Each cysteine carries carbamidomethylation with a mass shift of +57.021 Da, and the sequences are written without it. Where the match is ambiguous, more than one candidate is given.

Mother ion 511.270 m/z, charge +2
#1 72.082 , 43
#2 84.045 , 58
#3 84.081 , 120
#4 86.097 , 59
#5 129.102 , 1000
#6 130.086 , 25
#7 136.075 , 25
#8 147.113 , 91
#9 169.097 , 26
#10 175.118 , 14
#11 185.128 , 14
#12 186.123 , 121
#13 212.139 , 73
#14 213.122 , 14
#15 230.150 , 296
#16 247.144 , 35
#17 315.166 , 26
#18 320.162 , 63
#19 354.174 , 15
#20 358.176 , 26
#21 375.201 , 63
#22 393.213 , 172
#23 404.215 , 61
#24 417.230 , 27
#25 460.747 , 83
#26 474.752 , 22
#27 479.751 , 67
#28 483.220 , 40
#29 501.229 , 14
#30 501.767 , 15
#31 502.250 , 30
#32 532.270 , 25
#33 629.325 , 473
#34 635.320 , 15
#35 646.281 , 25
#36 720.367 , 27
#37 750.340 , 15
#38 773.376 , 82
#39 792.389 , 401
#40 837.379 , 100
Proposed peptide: TKYPQGAEK, 0.99
Explained intensity: 78%
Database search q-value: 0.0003
Measured neutral mass: 1020.525 Da
Order not shown by the fragments: G6-E8
Assignments:
84.05  immonium E-H2O
84.08  immonium K-NH3
129.10  y1-H2O
130.09  y1-NH3
136.08  immonium Y
147.11  y1
212.14  b2-H2O
213.12  b2-NH3
230.15  b2
315.17  y6++
375.20  b3-H2O
393.21  b3
404.22  y4
460.75  y8++
483.22  PQGAE internal
532.27  y5
629.33  y6
792.39  y7

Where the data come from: Proteolysis was carried out with trypsin.